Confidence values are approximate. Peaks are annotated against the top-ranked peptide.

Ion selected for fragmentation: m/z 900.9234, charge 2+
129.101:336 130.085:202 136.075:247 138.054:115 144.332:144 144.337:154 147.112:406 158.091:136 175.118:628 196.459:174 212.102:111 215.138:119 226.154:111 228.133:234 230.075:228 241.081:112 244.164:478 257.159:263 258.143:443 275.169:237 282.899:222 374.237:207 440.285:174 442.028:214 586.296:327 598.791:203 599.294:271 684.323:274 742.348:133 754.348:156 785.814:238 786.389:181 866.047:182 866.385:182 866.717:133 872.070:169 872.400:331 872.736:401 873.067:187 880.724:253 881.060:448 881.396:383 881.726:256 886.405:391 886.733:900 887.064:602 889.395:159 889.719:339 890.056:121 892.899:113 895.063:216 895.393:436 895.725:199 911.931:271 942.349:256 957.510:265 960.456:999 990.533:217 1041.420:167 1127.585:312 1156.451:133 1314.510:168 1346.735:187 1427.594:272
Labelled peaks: 129.101 y1-18, 130.085 y1-17, 147.112 y1, 230.075 b2, 257.159 y2-18, 258.143 y2-17, 275.169 y2, 374.237 y3, 786.389 y14^2, 942.349 b8, 990.533 y9, 1041.420 b9, 1127.585 y10, 1156.451 b10, 1314.510 b12, 1427.594 b13
Interpretation: NDGNC(cam)IHMVDTGIVQK
Posterior probability: 0.99
Modifications: carbamidomethylation on C5
Molecular formula: C73H121N23O26S2
Theoretical neutral mass: 1799.8295 Da
Share of listed intensity explained: 24%
Backbone bonds with an ion: 10 of 15
From protein: Rap1 GTPase-GDP dissociation stimulator 1 (RAP1GDS1, A0A671UIR1)
Order not shown by the fragments: N1-D2, G3-I6, T11-G12

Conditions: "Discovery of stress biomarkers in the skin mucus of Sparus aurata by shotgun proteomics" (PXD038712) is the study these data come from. The sample was taken from Sparus aurata. Sample details: material: skin mucus; treatment: hypoxia. The digesting enzyme was trypsin. Instrument for these spectra: Q Exactive.